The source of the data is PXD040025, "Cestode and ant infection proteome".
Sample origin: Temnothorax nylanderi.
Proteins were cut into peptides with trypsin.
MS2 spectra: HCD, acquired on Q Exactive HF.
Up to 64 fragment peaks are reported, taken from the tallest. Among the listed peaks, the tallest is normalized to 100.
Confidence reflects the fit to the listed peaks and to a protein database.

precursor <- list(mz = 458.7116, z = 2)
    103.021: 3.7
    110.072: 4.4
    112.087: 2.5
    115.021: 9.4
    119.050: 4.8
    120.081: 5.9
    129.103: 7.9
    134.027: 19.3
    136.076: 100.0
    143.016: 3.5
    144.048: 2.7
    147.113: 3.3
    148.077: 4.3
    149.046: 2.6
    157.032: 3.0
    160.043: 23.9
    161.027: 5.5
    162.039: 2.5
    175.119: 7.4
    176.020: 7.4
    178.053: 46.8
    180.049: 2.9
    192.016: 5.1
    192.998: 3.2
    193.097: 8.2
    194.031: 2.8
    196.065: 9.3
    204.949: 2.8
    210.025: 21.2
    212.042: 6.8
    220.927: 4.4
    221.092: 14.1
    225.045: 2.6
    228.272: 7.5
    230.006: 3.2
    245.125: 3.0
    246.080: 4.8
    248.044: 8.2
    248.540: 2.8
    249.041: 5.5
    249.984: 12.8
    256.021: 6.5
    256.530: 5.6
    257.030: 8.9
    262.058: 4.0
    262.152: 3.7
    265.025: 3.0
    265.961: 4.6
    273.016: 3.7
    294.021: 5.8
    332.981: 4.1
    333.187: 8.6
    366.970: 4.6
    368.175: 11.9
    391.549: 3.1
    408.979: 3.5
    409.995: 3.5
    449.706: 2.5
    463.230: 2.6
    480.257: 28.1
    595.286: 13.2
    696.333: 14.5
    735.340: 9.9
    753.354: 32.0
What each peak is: 136.076 -> immonium Y, 753.354 -> y7, 480.257 -> y4, 696.333 -> y6, 221.092 -> b2, 595.286 -> y5, 368.175 -> y7-H2O++, 735.340 -> y7-H2O, 333.187 -> y3, 193.097 -> a2, 175.119 -> y1, 120.081 -> immonium F, 262.152 -> y2, 245.125 -> y2-NH3, 463.230 -> y4-NH3, 449.706 -> parent-H2O++, 112.087 -> immonium R-NH3
Peptide call: YGTDFASR
Assignment confidence: 0.99
Mass error: +0.0 ppm | Share of listed intensity explained: 45% | Bonds covered: 7 of 7 | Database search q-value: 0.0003 | Residues whose order the peaks leave open: none